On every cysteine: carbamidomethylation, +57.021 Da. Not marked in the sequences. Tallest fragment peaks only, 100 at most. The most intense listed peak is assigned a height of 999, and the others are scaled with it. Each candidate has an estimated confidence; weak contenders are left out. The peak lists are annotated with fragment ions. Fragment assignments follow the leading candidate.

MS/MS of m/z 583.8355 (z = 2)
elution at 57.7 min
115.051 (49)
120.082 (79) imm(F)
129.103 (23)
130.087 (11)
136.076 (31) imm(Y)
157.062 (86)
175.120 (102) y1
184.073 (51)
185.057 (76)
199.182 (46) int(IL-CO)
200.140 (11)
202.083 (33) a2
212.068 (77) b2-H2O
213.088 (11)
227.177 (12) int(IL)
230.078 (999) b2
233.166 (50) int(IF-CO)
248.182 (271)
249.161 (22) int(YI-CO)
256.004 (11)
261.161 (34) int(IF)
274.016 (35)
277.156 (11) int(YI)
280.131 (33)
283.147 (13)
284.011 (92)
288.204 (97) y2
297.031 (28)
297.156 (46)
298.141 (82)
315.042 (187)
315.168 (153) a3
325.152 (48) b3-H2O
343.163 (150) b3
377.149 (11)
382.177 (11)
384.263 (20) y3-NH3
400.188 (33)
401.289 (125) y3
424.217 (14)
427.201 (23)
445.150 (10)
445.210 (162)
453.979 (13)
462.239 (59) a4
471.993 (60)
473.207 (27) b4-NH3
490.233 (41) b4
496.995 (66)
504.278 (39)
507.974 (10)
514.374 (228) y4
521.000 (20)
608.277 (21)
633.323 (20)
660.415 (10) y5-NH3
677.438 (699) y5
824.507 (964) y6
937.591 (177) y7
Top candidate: NN[+0.9840]IFYILLR (confidence 70%); N[+0.9840]NIFYILLR (confidence 25%)
The doubt is over which residue is modified.
Protein: DNA-directed RNA polymerase III subunit RPC1 (POLR3A, O14802) | Position in protein: 661-669 | Observed mass: 1165.656 Da

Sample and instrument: Sample: Homo sapiens. Digest: trypsin. The peptide ions were fragmented by HCD.